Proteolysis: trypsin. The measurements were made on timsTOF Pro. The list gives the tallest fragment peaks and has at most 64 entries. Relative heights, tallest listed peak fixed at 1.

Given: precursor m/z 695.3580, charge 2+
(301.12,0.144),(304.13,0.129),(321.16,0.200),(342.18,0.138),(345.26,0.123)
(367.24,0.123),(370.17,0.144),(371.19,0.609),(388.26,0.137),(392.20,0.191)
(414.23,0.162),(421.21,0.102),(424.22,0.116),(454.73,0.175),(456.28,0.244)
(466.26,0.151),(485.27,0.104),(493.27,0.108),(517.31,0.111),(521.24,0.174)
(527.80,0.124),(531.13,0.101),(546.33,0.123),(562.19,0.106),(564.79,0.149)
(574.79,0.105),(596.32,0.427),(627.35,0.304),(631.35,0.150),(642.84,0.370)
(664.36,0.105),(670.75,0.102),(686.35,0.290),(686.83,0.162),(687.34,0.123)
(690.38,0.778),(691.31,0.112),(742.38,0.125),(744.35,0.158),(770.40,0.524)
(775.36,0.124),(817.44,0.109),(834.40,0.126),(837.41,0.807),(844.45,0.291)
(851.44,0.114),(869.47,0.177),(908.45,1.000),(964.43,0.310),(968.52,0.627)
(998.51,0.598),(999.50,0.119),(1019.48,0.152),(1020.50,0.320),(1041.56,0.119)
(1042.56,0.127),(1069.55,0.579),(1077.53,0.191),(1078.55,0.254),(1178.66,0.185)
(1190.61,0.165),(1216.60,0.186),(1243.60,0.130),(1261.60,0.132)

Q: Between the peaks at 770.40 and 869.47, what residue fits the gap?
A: Spacing 99.07 -> valine (V), residue mass 99.07.

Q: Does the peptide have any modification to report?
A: The answer is yes: propionamide on C10.

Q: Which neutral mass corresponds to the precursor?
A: A neutral mass of 1388.701 Da follows from (m/z − 1.00728) × 2.

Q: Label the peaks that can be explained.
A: 321.16 y2, 392.20 y3, 521.24 y4, 770.40 b6, 869.47 b7, 998.51 b8, 1069.55 b9, 1243.60 b10, 304.13 y2-NH3, 1041.56 a9, 686.35 p-H2O²⁺, 1042.56 a9 M+1

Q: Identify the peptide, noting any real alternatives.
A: LRLEEEVEAC(+71.04)K
Estimated confidence: 0.99
Also possible: none found

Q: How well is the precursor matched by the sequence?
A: Calculated m/z: 695.3558; error: +3.2 ppm.

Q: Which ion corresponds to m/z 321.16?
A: m/z 321.16 is assigned as y2, that is, the last 2 residues (CK), charge 1+.

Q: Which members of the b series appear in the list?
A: b6, b7, b8, b9 and b10.